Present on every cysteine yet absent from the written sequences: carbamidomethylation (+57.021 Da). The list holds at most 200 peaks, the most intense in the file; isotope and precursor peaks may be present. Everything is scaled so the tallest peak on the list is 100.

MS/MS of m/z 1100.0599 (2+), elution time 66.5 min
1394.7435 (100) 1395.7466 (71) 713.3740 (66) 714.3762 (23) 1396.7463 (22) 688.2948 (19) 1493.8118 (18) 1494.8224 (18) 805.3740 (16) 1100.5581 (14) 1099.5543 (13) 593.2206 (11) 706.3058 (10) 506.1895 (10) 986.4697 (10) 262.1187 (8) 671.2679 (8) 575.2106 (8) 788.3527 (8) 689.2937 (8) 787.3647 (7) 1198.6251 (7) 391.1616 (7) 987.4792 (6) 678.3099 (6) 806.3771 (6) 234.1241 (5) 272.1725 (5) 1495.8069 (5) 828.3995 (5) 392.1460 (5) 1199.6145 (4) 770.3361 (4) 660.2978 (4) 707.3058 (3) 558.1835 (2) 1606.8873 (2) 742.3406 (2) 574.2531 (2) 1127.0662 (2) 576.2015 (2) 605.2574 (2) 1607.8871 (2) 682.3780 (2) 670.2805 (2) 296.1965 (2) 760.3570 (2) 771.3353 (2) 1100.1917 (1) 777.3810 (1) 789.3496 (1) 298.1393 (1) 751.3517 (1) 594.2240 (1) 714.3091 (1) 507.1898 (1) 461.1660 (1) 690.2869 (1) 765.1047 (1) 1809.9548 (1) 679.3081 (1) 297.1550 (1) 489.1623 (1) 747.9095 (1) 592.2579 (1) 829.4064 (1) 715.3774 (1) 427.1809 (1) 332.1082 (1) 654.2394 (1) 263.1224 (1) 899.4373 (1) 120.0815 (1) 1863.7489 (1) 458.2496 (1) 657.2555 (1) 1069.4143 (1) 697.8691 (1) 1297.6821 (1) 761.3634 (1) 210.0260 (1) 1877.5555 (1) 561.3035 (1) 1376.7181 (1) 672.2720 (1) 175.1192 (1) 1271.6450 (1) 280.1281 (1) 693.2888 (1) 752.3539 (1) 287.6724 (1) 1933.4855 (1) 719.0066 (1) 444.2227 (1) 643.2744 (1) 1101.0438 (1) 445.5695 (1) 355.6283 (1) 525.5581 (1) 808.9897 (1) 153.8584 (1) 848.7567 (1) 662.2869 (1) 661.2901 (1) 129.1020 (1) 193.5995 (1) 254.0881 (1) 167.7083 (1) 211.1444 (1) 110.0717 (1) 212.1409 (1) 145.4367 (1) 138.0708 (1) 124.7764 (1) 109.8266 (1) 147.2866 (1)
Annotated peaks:
- y13, 1394.7435
- y13 isotope, 1395.7466
- y6, 713.3740
- y6 isotope, 714.3762
- y13 2nd isotope, 1396.7463
- b6-H2O, 688.2948
- y14, 1493.8118
- y14 isotope, 1494.8224
- b7, 805.3740
- b5, 593.2206
- b6, 706.3058
- b4, 506.1895
- y9, 986.4697
- b2, 262.1187
- b5-H2O, 575.2106
- b7-NH3, 788.3527
- b6-H2O isotope, 689.2937
- b7-H2O, 787.3647
- y11, 1198.6251
- b3, 391.1616
- y9 isotope, 987.4792
- a6, 678.3099
- b7 isotope, 806.3771
- a2, 234.1241
- y2, 272.1725
- y7, 828.3995
- int(FED), 392.1460
- b6 isotope, 707.3058
- y15, 1606.8873
- y15 isotope, 1607.8871
- int(VPV), 296.1965
- a7, 777.3810
- b7-NH3 isotope, 789.3496
- b5 isotope, 594.2240
- b4 isotope, 507.1898
- a6 isotope, 679.3081
- b4-NH3, 489.1623
- y7 isotope, 829.4064
- y6 2nd isotope, 715.3774
- int(EDS), 332.1082
- b2 isotope, 263.1224
- y8, 899.4373
- imm. F, 120.0815
- y3, 458.2496
- y13^2+, 697.8691
- y12, 1297.6821
- y1, 175.1192
Call: NFEDSIVPVVLSADPGTWPR
ID confidence: 0.99
Could also be: nothing close
PTMs: none | Elemental formula: C100H151N25O31 | Protein: Zinc finger MYM-type protein 5 (ZMYM5, Q9UJ78) | Protein positions: 508-527 | Organism: Homo sapiens | Stretches of unproven order: N1-F2, V10-L11, P15-T17

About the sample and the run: The sample originates from Homo sapiens. Sample details: strain: U2OS; material: cells; method: Q Exactive HF; fraction: F5. The protease used was trypsin. Which fragmentation method? HCD.